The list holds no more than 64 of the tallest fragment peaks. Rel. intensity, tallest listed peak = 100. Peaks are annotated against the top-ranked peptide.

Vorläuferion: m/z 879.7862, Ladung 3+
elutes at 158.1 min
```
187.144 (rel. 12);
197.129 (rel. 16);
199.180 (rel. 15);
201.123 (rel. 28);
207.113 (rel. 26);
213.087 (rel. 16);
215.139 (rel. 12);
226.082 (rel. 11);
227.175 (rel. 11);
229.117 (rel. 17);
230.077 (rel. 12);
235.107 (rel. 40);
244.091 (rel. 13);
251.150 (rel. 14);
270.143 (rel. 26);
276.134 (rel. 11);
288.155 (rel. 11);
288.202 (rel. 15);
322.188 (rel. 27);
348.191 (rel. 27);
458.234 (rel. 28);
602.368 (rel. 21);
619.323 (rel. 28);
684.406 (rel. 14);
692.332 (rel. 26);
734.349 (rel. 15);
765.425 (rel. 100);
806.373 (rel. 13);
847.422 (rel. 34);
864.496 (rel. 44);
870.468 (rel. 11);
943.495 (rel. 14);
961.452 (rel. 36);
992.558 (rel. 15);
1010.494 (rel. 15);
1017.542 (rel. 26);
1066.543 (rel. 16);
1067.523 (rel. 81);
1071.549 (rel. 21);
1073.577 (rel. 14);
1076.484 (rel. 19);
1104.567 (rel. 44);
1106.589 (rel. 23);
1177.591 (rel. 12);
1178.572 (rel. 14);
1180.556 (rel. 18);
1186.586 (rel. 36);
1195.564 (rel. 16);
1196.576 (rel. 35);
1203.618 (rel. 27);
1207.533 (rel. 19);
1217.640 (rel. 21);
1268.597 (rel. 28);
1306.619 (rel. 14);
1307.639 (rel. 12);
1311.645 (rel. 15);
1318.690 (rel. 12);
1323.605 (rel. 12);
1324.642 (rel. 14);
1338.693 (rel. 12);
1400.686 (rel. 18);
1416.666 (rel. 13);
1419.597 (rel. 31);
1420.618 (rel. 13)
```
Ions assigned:
| m/z | ion |
|---|---|
| 765.425 | y6+ |
| 864.496 | y7+ |
| 235.107 | b2+ |
| 348.191 | b3+ |
| 207.113 | a2+ |
| 1106.589 | y9+ |
| 602.368 | y5+ |
| 288.202 | y2+ |
| 992.558 | y8+ |
| 684.406 | b6-H2O+ |
Peptide call: AYILQLNKEEEEANQVYQSVIR
Assignment confidence: very likely
Chemical formula: C116H185N31O39 | Calculated mass: 2636.3446 Da | Precursor mass error: -3.0 ppm | Explained intensity: 23% | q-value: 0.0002 | Residues the ladder does not order: A1-Y2, L4-A13, Q18-V20, I21-R22

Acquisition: Sample source (organism): Schistosoma mansoni. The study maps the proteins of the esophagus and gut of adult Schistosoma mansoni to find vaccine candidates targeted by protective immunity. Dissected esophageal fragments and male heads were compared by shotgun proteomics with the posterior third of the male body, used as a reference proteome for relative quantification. Sample details: material: male head; time: adult, 45 days after mouse infection; sex: male. enzyme=trypsin.